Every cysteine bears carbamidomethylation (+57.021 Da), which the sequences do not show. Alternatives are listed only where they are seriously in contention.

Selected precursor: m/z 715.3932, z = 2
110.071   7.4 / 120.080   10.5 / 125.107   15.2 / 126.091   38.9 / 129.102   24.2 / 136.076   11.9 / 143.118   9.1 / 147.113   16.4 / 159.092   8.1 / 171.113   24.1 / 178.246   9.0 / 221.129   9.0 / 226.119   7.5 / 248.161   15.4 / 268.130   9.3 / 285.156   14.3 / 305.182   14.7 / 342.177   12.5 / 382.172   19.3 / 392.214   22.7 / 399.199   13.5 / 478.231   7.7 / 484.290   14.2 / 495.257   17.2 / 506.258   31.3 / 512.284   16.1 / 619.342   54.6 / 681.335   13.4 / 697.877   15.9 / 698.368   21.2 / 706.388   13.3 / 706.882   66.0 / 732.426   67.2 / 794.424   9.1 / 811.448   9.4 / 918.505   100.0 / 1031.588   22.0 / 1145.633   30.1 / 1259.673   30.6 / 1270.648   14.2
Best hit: [Acetyl]-KNNLWILNSGTK
Confidence: strong, 90%
Modifications: acetylation on the N-terminus; Molecular formula: C64H104N18O19; Calculated mass: 1428.7725 Da; Precursor error: -0.5 ppm; Intensity explained: 83%; Bond coverage: 11 of 11; Neutral mass: 1428.772 Da
Annotation:
mz,ion
147.113,y1 +K
248.161,y2 +T
305.182,y3 +G
392.214,y4 +S
506.258,y5 +N
619.342,y6 +L
732.426,y7 +I
918.505,y8 +W
1031.588,y9 +L
1145.633,y10 +N
1259.673,y11 +N
171.113,b1 +[Acetyl]-K
285.156,b2 +N
399.199,b3 +N
512.284,b4 +L
698.368,b5 +W
811.448,b6 +I
129.102,y1-H2O
268.130,b2-NH3
382.172,b3-NH3
495.257,b4-NH3
681.335,b5-NH3
794.424,b6-NH3
143.118,a1
484.290,a4
706.388,precursor-H2O^2
706.882,precursor-NH3^2
342.177,int NNL
159.092,imm W

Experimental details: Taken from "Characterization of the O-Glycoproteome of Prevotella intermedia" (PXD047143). Sample origin: Prevotella intermedia ATCC 25611 = DSM 20706. Cells lysed and fractionated; SDS-PAGE into 12 gel segments, in-gel trypsin digestion; Dionex UHPLC with Orbitrap Fusion Lumos, FAIMS, HCD/CID/ETD/EThcD. Experimental condition: strain: ATCC 25611. Enzyme used for proteolysis: trypsin. The mass spectrometer was Orbitrap Fusion Lumos.